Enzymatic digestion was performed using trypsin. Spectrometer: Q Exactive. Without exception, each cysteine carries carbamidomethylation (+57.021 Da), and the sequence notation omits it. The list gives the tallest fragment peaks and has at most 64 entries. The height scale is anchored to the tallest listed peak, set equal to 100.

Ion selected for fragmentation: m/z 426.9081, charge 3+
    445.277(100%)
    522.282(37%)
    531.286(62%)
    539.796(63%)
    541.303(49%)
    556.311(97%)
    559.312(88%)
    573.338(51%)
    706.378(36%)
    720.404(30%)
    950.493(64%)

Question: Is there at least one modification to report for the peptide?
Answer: None.

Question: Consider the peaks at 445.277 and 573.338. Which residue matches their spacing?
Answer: The gap is 128.061, which matches glutamine (Q), residue mass 128.059.

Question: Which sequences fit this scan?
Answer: SLKTEFQNLAK
Reliability: high, 99%

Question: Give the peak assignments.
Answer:
m/z 445.28: y4
m/z 522.28: b9-H2O^2
m/z 531.29: b9^2
m/z 539.80: y9^2
m/z 541.30: b5-H2O
m/z 556.31: y5-NH3
m/z 559.31: b5
m/z 573.34: y5
m/z 706.38: b6
m/z 720.40: y6
m/z 950.49: y8